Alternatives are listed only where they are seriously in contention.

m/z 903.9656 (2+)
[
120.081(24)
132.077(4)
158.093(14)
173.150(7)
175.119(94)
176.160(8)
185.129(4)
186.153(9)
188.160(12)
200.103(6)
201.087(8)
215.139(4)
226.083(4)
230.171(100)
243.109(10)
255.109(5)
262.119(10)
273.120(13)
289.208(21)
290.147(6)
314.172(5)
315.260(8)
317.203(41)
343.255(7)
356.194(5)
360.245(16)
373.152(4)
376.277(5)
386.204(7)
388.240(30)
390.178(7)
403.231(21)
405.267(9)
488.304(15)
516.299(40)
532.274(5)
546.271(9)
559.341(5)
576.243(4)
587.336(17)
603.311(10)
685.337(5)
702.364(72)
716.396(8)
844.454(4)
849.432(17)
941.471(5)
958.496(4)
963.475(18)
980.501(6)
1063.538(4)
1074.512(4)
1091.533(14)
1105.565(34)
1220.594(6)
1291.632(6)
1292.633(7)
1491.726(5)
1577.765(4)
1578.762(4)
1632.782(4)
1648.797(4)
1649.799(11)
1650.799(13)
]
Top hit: (tmt)-SAQADFNQLAELDR
How sure: firm, 99%
Calculated monoisotopic mass: 1805.9111 Da; Error: +3.1 ppm; Share of listed intensity explained: 83%; Protein match: Spectrin alpha chain, non-erythrocytic 1 (Sptan1, P16546); Location: 2142-2155; Neutral mass: 1805.917 Da; Order not shown by the fragments: none
Annotation:
imm. F: 120.081
y1-NH3: 158.093
y1: 175.119
internal LA: 185.129
internal AQ: 200.103
internal AE: 201.087
whole tag: 230.171
internal NQ: 243.109
internal FN: 262.119
y2-NH3: 273.120
a1: 289.208
y2: 290.147
internal LAE: 314.172
b1: 317.203
internal NQL: 356.194
a2: 360.245
y3-NH3: 386.204
b2: 388.240
internal FNQ: 390.178
y3: 403.231
a3: 488.304
b3: 516.299
y4: 532.274
a4: 559.341
b4: 587.336
y5: 603.311
b5-NH3: 685.337
b5: 702.364
y6: 716.396
y7: 844.454
b6: 849.432
y8-NH3: 941.471
y8: 958.496
b7: 963.475
a8: 1063.538
b8-NH3: 1074.512
b8: 1091.533
y9: 1105.565
y10: 1220.594
y11: 1291.632
y11 13C: 1292.633

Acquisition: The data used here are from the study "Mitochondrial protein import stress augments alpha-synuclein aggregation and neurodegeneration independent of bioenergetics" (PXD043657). Sampled organism(s): Mus musculus. Recorded for this sample: material: spinal cord, Triton X-100 insoluble fraction; extract: 0.5% Triton X-100 insoluble fraction. Protease for the digest: trypsin. Spectrometer: Orbitrap Fusion Lumos.